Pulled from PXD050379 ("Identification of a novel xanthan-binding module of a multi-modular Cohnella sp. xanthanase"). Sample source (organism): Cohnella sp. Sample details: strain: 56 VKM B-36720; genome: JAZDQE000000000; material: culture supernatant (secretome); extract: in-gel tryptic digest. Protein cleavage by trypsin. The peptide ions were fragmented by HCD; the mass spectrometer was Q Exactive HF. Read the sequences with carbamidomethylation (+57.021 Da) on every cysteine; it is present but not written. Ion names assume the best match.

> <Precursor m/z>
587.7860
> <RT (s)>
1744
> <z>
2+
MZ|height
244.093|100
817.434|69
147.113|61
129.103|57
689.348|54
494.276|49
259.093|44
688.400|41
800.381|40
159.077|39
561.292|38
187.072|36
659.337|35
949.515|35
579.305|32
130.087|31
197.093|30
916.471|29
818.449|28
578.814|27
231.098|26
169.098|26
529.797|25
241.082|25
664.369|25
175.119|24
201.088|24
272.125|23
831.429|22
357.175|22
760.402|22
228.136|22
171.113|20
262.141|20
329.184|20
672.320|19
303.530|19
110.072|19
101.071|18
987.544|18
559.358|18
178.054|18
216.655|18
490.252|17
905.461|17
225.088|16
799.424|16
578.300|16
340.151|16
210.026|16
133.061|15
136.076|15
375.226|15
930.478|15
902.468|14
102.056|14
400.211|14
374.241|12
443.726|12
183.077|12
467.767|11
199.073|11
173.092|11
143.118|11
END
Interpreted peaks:
- y1 +K, 147.113
- y2 +D, 262.141
- y3 +L, 375.226
- y4 +D, 490.252
- y5 +A, 561.292
- y6 +Q, 689.348
- y8 +VQ, 916.471
- b2 +EE, 259.093
- y1-H2O, 129.103
- y1-NH3, 130.087
- y6-NH3, 672.320
- y7-NH3, 800.381
- b2-H2O, 241.082
- b3-H2O, 340.151
- a1, 102.056
- a2, 231.098
- imm Q, 101.071
Top hit: EEVQQADLDK
Conf.: 99%
Not ruled out: none found
PTMs: none
Chemical formula: C48H79N13O21
Mass error: +5.2 ppm
Share of listed intensity explained: 31%
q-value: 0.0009
Protein: Elongation factor Ts (tsf, A0ABT6TH80)
Order not shown by the fragments: V3-Q4
Looks chimeric with: DAGIEEGKNLK [z=2] - b2 187.072, b3 244.093, b4 357.175, y3 374.241, y5 559.358, y6 688.400, y9 987.544